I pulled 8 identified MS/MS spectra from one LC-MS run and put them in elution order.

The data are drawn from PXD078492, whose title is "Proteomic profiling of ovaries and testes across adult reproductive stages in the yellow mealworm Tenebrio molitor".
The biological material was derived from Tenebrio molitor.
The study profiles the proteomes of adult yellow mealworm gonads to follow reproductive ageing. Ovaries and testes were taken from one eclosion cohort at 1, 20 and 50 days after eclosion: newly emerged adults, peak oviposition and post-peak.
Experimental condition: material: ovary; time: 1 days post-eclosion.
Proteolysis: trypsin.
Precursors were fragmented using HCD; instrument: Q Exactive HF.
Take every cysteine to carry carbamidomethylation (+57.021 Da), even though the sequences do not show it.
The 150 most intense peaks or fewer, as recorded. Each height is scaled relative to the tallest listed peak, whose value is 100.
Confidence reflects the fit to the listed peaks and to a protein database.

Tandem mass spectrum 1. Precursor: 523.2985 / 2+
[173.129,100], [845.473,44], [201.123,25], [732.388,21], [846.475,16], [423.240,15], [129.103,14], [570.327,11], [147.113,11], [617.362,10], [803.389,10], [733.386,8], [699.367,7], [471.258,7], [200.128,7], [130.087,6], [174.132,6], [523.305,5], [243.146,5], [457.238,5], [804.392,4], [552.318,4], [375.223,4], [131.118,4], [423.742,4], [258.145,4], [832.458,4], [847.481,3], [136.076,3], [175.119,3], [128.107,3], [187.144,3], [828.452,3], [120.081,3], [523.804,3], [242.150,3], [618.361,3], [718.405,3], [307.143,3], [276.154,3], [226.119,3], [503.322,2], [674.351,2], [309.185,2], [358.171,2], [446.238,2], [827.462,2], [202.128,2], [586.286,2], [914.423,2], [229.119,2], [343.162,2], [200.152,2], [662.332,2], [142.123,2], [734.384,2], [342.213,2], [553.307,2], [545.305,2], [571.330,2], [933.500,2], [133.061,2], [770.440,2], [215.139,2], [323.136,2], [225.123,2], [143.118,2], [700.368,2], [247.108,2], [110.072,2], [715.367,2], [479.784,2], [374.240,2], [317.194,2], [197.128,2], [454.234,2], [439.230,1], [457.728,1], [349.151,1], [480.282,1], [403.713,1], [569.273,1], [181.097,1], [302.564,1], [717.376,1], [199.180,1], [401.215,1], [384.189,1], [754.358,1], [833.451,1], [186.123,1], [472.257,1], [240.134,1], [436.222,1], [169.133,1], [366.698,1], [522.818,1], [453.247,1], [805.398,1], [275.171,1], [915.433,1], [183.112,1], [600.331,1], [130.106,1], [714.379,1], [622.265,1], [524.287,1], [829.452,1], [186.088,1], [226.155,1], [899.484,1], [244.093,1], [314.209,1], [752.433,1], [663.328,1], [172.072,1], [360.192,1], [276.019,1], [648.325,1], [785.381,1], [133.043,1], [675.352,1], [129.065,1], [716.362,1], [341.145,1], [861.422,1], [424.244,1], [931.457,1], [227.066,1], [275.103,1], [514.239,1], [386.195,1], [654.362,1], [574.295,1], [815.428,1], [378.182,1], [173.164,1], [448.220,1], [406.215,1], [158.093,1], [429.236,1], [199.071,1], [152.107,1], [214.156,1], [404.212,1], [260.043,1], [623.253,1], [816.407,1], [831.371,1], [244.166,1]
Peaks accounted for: [(147.113, "y1"), (276.154, "y2"), (375.223, "y3"), (503.322, "y4"), (617.362, "y5"), (309.185, "y5^2"), (732.388, "y6"), (366.698, "y6^2"), (845.473, "y7"), (423.240, "y7^2"), (479.784, "y8^2"), (201.123, "b2"), (314.209, "b3"), (429.236, "b4"), (770.440, "b7"), (899.484, "b8"), (129.103, "y1-H2O"), (130.087, "y1-NH3"), (258.145, "y2-H2O"), (600.331, "y5-NH3"), (714.379, "y6-H2O"), (715.367, "y6-NH3"), (827.462, "y7-H2O"), (828.452, "y7-NH3"), (183.112, "b2-H2O"), (752.433, "b7-H2O"), (173.129, "a2"), (229.119, "int(LD)"), (243.146, "int(NK)"), (342.213, "int(NKV)"), (343.162, "int(LDN)"), (358.171, "int(DNK)"), (457.238, "int(DNKV)"), (471.258, "int(LDNK)"), (130.106, "y1-H2O isotope"), (174.132, "a2 isotope"), (202.128, "b2 isotope"), (423.742, "y7^2 isotope"), (424.244, "y7^2 2nd isotope"), (472.257, "int(LDNK) isotope"), (480.282, "y8^2 isotope"), (618.361, "y5 isotope"), (733.386, "y6 isotope"), (734.384, "y6 2nd isotope"), (829.452, "y7-NH3 isotope"), (846.475, "y7 isotope"), (847.481, "y7 2nd isotope")]
Candidates, best first:
* SILDNKVEK: 99%
Theoretical neutral mass: 1044.5815 Da
Mass error: +0.9 ppm

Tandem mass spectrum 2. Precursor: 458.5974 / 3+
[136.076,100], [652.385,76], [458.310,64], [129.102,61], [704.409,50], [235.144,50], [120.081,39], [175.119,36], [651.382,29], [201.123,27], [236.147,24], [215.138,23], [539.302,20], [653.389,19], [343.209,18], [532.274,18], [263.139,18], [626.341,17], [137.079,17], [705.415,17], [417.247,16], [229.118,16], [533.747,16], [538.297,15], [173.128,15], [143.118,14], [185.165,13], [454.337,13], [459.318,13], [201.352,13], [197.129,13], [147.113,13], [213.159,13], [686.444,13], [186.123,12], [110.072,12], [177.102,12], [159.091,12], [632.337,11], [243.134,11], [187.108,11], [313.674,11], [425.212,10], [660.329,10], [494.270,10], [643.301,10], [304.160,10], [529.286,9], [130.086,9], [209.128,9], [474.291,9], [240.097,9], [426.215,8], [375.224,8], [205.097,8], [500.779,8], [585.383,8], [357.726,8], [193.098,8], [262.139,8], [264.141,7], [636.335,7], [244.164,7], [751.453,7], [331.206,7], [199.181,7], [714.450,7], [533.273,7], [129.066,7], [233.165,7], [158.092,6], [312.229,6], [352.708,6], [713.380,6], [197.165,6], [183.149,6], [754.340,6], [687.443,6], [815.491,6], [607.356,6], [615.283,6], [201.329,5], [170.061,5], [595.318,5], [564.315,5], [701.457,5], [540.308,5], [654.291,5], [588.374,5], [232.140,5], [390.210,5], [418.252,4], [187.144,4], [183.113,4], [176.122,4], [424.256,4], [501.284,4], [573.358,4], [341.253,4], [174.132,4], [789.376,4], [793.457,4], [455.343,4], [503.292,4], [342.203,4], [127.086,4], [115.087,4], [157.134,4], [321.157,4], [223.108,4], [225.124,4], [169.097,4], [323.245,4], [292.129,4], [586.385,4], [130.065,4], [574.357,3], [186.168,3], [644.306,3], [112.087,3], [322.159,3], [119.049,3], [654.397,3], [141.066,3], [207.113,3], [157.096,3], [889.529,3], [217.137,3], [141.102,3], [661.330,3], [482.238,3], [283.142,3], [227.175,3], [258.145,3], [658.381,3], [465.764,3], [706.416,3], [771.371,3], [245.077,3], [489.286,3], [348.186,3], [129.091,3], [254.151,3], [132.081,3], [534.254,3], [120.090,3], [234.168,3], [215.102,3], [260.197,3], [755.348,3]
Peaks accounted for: [(175.119, "y1"), (232.140, "y2"), (331.206, "y3"), (494.270, "y4"), (607.356, "y5"), (704.409, "y6"), (352.708, "y6^2"), (889.529, "y8"), (243.134, "b2"), (158.092, "y1-NH3"), (500.779, "y9-H2O^2"), (225.124, "b2-H2O"), (215.138, "a2"), (112.087, "immonium R-NH3"), (136.076, "immonium Y"), (137.079, "immonium Y isotope"), (176.122, "y1 isotope"), (501.284, "y9-H2O^2 isotope"), (705.415, "y6 isotope"), (706.416, "y6 2nd isotope")]
Candidates, best first:
* ELLEGKPLYVGR: 99%
Theoretical neutral mass: 1372.7715 Da
Mass error: -0.8 ppm
Another precursor seems to contribute: KLVLMEQDLER [z=3] - y2 304.160, b3 341.253, y3 417.247, b4 454.337, y4 532.274, y5 660.329, y6 789.376

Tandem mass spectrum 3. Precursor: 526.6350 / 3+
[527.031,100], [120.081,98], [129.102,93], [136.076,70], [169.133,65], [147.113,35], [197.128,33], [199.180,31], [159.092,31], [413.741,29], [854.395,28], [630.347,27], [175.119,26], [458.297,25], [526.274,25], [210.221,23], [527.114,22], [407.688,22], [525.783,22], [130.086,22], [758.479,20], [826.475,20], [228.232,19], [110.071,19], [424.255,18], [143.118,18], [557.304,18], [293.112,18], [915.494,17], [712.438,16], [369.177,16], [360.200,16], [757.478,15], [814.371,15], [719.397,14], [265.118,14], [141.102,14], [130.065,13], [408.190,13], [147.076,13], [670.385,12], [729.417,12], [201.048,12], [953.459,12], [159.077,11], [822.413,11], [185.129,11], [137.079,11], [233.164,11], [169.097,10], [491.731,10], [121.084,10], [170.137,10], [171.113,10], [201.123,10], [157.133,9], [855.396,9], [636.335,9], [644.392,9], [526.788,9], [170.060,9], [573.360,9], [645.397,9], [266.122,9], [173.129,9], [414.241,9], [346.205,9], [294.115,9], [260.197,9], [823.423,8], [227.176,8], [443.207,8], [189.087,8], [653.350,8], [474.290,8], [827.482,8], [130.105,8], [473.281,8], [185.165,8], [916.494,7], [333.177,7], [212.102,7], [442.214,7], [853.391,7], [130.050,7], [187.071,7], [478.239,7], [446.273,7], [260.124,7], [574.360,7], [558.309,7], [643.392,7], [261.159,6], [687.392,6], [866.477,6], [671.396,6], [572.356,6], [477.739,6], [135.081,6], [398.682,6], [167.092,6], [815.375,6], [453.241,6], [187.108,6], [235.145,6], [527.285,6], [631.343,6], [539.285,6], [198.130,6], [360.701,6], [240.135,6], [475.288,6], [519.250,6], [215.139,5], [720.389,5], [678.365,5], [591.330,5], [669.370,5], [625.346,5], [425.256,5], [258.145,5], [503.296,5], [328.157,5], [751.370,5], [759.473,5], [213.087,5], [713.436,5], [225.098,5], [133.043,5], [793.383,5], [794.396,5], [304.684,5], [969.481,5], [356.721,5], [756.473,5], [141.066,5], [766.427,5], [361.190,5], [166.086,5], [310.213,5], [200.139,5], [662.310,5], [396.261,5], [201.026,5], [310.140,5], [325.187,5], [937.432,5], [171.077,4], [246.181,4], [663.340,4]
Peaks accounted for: [(147.113, "y1"), (260.197, "y2"), (712.438, "y6"), (356.721, "y6^2"), (225.098, "b2"), (591.330, "b5"), (719.397, "b6"), (360.200, "b6^2"), (866.477, "b7"), (539.285, "b9^2"), (129.102, "y1-H2O"), (130.086, "y1-NH3"), (110.071, "immonium H"), (120.081, "immonium F"), (121.084, "immonium F isotope"), (360.701, "b6^2 isotope"), (713.436, "y6 isotope")]
Candidates, best first:
* SHRPLQFPNLQIK: 99%
Theoretical neutral mass: 1576.8838 Da
Mass error: -0.4 ppm

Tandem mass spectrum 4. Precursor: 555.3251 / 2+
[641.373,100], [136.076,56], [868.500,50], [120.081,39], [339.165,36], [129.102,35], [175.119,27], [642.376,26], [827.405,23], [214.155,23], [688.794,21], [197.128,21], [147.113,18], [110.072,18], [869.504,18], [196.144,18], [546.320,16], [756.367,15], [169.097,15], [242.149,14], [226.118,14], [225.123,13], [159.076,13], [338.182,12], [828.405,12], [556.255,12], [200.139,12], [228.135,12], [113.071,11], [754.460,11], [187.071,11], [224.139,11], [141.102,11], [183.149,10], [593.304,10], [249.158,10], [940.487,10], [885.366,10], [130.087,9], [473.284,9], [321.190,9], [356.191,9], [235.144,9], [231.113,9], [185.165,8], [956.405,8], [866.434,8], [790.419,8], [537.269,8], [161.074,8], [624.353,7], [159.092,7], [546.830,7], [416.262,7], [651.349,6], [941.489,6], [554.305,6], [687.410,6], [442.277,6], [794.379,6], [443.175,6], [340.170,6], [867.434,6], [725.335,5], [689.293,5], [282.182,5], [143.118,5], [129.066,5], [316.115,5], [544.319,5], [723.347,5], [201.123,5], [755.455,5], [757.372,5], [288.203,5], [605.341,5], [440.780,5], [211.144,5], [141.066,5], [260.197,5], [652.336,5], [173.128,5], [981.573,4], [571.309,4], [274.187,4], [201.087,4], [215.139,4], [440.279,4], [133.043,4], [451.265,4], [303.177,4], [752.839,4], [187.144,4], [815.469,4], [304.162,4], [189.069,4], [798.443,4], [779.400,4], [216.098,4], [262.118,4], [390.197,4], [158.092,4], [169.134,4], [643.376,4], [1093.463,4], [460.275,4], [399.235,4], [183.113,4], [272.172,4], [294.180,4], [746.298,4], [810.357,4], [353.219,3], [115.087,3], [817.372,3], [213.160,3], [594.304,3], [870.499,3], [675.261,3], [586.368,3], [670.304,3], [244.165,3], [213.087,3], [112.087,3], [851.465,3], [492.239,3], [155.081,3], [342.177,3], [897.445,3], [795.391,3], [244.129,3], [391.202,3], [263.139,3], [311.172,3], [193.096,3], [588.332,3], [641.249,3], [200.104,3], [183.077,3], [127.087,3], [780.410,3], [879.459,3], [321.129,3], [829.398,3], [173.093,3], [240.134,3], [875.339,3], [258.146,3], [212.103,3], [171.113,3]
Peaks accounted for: [(175.119, "y1"), (303.177, "y2"), (416.262, "y3"), (544.319, "y4"), (641.373, "y5"), (321.190, "y5^2"), (754.460, "y6"), (868.500, "y7"), (981.573, "y8"), (242.149, "b2"), (356.191, "b3"), (158.092, "y1-NH3"), (399.235, "y3-NH3"), (624.353, "y5-NH3"), (851.465, "y7-NH3"), (224.139, "b2-H2O"), (225.123, "b2-NH3"), (338.182, "b3-H2O"), (339.165, "b3-NH3"), (451.265, "b4-H2O"), (214.155, "a2"), (546.320, "precursor-H2O^2"), (112.087, "immonium R-NH3"), (340.170, "b3-NH3 isotope"), (642.376, "y5 isotope"), (643.376, "y5 2nd isotope"), (869.504, "y7 isotope")]
Candidates, best first:
* QLNLPQIQR: 99%
Theoretical neutral mass: 1108.6353 Da
Mass error: +0.3 ppm
Another precursor seems to contribute: APIAYSFPSR [z=2] - b2 169.097, b3 282.182, b4 353.219, y5 593.304, y6 756.367, y7 827.405, y8 940.487

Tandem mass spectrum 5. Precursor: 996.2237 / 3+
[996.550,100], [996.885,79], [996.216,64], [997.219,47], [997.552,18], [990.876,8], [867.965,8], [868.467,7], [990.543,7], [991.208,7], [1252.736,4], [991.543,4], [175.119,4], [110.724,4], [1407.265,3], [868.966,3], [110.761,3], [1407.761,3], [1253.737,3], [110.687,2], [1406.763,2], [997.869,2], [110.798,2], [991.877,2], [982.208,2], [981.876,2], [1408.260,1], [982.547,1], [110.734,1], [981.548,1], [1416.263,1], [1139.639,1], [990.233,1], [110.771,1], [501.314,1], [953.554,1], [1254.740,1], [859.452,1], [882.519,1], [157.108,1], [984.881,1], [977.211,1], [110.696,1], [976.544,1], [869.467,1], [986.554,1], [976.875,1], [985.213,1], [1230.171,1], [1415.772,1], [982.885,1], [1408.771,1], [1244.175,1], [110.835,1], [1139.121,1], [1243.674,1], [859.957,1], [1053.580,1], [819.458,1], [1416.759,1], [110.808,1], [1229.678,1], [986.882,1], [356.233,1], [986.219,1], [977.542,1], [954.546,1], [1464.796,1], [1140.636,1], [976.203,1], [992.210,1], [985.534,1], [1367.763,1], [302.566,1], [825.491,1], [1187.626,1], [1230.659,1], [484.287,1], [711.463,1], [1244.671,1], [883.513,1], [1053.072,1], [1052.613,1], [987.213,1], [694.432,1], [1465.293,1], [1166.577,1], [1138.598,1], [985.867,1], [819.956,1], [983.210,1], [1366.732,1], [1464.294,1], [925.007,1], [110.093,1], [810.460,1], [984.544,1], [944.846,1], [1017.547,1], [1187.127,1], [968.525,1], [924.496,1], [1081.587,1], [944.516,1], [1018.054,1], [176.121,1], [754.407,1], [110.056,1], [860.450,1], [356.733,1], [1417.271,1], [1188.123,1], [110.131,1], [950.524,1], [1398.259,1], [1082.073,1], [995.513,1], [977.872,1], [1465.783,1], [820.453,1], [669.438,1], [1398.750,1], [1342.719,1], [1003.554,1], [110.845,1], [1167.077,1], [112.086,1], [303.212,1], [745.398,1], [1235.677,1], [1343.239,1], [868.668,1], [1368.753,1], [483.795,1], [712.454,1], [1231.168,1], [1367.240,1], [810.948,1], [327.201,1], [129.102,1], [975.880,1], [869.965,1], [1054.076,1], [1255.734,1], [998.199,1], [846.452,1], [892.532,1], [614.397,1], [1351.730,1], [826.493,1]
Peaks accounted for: [(175.119, "y1"), (303.212, "y2"), (501.314, "y4"), (614.397, "y5"), (825.491, "y7"), (882.519, "y8"), (953.554, "y9"), (1052.613, "y10"), (1139.639, "y11"), (1252.736, "y12"), (1367.763, "y13"), (1138.598, "y23^2"), (1415.772, "y28^2"), (711.463, "b6"), (356.233, "b6^2"), (483.795, "b9^2"), (810.460, "b16^2"), (867.965, "b17^2"), (924.496, "b18^2"), (1017.547, "b20^2"), (1053.072, "b21^2"), (1081.587, "b22^2"), (1187.127, "b24^2"), (1243.674, "b25^2"), (1342.719, "b27^2"), (1406.763, "b28^2"), (157.108, "y1-H2O"), (484.287, "y4-NH3"), (694.432, "b6-NH3"), (892.532, "b8-NH3"), (745.398, "b15-NH3^2"), (859.452, "b17-NH3^2"), (1398.259, "b28-NH3^2"), (990.233, "precursor-H2O^3"), (990.543, "precursor-NH3^3"), (996.216, "precursor^3"), (327.201, "int(PTK)"), (112.086, "immonium R-NH3"), (176.121, "y1 isotope"), (356.733, "b6^2 isotope"), (826.493, "y7 isotope"), (859.957, "b17-NH3^2 isotope"), (868.467, "b17^2 isotope"), (868.966, "b17^2 2nd isotope"), (869.467, "b17^2 3rd isotope"), (990.876, "precursor-NH3^3 isotope"), (991.208, "precursor-NH3^3 2nd isotope"), (991.543, "precursor-NH3^3 3rd isotope"), (996.550, "precursor^3 isotope"), (996.885, "precursor^3 2nd isotope"), (997.219, "precursor^3 3rd isotope"), (1018.054, "b20^2 isotope"), (1053.580, "b21^2 isotope"), (1054.076, "b21^2 2nd isotope"), (1140.636, "y11 isotope"), (1187.626, "b24^2 isotope"), (1188.123, "b24^2 2nd isotope"), (1244.175, "b25^2 isotope"), (1244.671, "b25^2 2nd isotope"), (1253.737, "y12 isotope"), (1254.740, "y12 2nd isotope"), (1255.734, "y12 3rd isotope"), (1398.750, "b28-NH3^2 isotope"), (1407.265, "b28^2 isotope"), (1407.761, "b28^2 2nd isotope"), (1408.260, "b28^2 3rd isotope"), (1416.263, "y28^2 isotope"), (1416.759, "y28^2 2nd isotope"), (1417.271, "y28^2 3rd isotope")]
Candidates, best first:
* RVVISRPTGPSGQGNLDISVAGPNIPTKR: 99%
Theoretical neutral mass: 2985.6472 Da
Mass error: +0.7 ppm

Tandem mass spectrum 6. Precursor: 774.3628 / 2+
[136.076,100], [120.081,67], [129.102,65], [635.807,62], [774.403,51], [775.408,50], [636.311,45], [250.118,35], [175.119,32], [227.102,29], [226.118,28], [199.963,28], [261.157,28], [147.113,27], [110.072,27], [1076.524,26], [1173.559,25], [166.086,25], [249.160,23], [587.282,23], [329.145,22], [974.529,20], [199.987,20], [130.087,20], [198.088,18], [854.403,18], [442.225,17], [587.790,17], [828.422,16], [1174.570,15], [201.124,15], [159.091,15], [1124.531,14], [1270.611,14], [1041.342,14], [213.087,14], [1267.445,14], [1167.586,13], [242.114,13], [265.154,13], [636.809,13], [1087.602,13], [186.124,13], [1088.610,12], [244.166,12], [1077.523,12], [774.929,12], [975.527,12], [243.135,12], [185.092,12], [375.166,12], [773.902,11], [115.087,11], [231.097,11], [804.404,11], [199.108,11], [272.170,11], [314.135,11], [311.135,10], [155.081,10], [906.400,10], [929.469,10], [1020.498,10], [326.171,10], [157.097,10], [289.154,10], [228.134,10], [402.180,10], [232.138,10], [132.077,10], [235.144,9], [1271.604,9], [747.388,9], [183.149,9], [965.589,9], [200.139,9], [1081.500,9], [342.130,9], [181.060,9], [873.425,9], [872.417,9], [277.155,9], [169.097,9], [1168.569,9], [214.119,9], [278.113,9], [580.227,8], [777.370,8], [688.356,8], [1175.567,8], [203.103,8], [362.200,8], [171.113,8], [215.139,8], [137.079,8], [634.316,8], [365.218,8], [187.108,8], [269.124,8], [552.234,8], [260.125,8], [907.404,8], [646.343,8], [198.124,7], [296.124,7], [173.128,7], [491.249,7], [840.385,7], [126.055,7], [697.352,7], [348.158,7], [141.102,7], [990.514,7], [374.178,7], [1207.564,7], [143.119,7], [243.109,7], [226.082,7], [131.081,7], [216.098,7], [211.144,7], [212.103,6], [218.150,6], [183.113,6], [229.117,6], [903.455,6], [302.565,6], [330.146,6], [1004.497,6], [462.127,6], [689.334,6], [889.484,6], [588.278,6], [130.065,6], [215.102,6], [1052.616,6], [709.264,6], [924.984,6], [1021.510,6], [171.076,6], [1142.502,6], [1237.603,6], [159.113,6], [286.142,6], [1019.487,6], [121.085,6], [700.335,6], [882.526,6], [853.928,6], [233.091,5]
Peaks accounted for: [(147.113, "y1"), (218.150, "y2"), (365.218, "y3"), (872.417, "y7"), (1019.487, "y8"), (1173.559, "y10"), (587.282, "y10^2"), (1270.611, "y11"), (635.807, "y11^2"), (278.113, "b2"), (375.166, "b3"), (129.102, "y1-H2O"), (130.087, "y1-NH3"), (200.139, "y2-H2O"), (201.124, "y2-NH3"), (854.403, "y7-H2O"), (250.118, "a2"), (330.146, "int(EFA-H2O)"), (348.158, "int(EFA)"), (120.081, "immonium F"), (136.076, "immonium Y"), (121.085, "immonium F isotope"), (137.079, "immonium Y isotope"), (636.311, "y11^2 isotope"), (636.809, "y11^2 2nd isotope"), (873.425, "y7 isotope"), (1174.570, "y10 isotope"), (1175.567, "y10 2nd isotope"), (1271.604, "y11 isotope")]
Candidates, best first:
* NYPPGFSYQEFAK: 99%
Theoretical neutral mass: 1546.7092 Da
Mass error: +1.2 ppm

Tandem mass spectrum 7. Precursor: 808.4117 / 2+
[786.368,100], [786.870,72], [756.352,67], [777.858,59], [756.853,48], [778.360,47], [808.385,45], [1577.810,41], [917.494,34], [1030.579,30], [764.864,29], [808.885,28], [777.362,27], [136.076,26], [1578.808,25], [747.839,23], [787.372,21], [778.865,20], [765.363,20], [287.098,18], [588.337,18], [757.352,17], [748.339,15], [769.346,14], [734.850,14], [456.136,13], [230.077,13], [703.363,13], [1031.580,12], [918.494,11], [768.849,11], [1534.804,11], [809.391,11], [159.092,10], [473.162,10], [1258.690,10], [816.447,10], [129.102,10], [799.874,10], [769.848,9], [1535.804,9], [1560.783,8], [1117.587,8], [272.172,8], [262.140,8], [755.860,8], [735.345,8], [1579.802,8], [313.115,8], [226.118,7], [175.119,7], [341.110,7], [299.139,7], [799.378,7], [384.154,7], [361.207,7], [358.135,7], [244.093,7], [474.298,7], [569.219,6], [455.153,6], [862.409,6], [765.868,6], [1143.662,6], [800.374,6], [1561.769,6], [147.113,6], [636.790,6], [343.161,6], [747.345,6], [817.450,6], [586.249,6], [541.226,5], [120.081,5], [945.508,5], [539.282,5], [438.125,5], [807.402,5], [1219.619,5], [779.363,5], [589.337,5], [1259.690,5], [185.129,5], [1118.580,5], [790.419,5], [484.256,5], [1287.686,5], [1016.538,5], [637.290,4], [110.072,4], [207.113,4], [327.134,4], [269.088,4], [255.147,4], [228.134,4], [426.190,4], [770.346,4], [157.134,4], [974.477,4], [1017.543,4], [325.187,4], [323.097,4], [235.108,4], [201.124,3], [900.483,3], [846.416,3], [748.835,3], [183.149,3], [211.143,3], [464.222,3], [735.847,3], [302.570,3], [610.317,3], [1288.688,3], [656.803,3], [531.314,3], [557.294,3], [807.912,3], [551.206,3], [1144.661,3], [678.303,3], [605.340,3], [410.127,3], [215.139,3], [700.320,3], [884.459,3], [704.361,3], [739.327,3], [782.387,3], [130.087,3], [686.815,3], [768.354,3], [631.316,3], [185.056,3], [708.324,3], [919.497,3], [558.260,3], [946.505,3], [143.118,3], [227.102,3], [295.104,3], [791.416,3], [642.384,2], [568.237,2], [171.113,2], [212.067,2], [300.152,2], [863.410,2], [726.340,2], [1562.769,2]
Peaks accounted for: [(147.113, "y1"), (262.140, "y2"), (361.207, "y3"), (531.314, "y5"), (588.337, "y6"), (703.363, "y7"), (816.447, "y8"), (917.494, "y9"), (1030.579, "y10"), (1143.662, "y11"), (1258.690, "y12"), (230.077, "b2"), (287.098, "b3"), (358.135, "b4"), (473.162, "b5"), (586.249, "b6"), (129.102, "y1-H2O"), (130.087, "y1-NH3"), (212.067, "b2-H2O"), (269.088, "b3-H2O"), (341.110, "b4-NH3"), (455.153, "b5-H2O"), (456.136, "b5-NH3"), (568.237, "b6-H2O"), (569.219, "b6-NH3"), (228.134, "int(GGL)"), (244.093, "int(GAD)"), (343.161, "int(LDGG)"), (589.337, "y6 isotope"), (704.361, "y7 isotope"), (817.450, "y8 isotope"), (918.494, "y9 isotope"), (919.497, "y9 2nd isotope"), (1031.580, "y10 isotope"), (1144.661, "y11 isotope"), (1259.690, "y12 isotope")]
Candidates, best first:
* DNGADIITLDGGLVDK: 99%
Theoretical neutral mass: 1614.8101 Da
Mass error: -0.8 ppm

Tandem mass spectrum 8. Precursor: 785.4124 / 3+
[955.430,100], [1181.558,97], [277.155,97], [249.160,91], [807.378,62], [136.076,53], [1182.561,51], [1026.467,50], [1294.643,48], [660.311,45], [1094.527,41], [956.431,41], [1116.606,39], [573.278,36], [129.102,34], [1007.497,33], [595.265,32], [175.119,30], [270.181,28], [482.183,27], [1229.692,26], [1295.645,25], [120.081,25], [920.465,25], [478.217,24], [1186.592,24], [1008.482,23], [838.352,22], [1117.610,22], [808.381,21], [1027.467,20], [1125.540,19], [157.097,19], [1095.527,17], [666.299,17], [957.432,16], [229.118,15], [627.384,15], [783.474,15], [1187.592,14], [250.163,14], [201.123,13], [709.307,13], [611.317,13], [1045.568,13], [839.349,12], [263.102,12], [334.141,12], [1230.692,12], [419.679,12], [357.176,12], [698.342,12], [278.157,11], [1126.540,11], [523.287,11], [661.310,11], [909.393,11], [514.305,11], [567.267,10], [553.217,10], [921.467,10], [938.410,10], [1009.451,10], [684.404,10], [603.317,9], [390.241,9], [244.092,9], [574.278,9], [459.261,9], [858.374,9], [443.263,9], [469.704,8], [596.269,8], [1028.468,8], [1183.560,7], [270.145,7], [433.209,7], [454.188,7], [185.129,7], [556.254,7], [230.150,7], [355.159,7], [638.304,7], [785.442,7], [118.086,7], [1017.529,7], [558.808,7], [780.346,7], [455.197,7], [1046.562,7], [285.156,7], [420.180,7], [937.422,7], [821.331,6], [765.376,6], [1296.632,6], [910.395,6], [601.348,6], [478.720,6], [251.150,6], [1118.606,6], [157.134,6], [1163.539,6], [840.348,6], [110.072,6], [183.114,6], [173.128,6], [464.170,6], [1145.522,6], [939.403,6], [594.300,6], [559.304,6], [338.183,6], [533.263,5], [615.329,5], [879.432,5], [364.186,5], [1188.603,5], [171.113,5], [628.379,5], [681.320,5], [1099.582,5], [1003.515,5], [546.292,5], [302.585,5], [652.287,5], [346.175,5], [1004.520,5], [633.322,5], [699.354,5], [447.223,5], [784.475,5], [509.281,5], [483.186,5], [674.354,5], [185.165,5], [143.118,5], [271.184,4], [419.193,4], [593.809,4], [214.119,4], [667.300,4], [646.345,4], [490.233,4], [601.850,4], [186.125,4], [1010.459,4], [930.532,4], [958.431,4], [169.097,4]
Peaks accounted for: [(118.086, "y1"), (611.317, "y5"), (698.342, "y6"), (858.374, "y7"), (955.430, "y8"), (478.217, "y8^2"), (1026.467, "y9"), (1125.540, "y10"), (230.150, "b2"), (443.263, "b4"), (514.305, "b5"), (627.384, "b6"), (684.404, "b7"), (783.474, "b8"), (1045.568, "b10"), (523.287, "b10^2"), (1116.606, "b11"), (558.808, "b11^2"), (1229.692, "b12"), (229.118, "y2-H2O"), (681.320, "y6-NH3"), (937.422, "y8-H2O"), (938.410, "y8-NH3"), (469.704, "y8-NH3^2"), (1009.451, "y9-NH3"), (1099.582, "b11-NH3"), (270.181, "int(LGV)"), (285.156, "int(NVA)"), (334.141, "int(FDA)"), (338.183, "int(SHI)"), (357.176, "int(INE)"), (419.193, "int(GVFD)"), (433.209, "int(VFDA)"), (447.223, "int(FDAL)"), (482.183, "int(PCSH)"), (595.265, "int(PCSHI)"), (709.307, "int(PCSHIN)"), (110.072, "immonium H"), (120.081, "immonium F"), (271.184, "int(LGV) isotope"), (478.720, "y8^2 isotope"), (483.186, "int(PCSH) isotope"), (596.269, "int(PCSHI) isotope"), (784.475, "b8 isotope"), (956.431, "y8 isotope"), (957.432, "y8 2nd isotope"), (958.431, "y8 3rd isotope"), (1010.459, "y9-NH3 isotope"), (1027.467, "y9 isotope"), (1028.468, "y9 2nd isotope"), (1046.562, "b10 isotope"), (1117.610, "b11 isotope"), (1118.606, "b11 2nd isotope"), (1126.540, "y10 isotope"), (1230.692, "b12 isotope")]
Candidates, best first:
* TKNVALGVFDALVAPCSHINEV: 99%
Theoretical neutral mass: 2353.2100 Da
Mass error: +2.3 ppm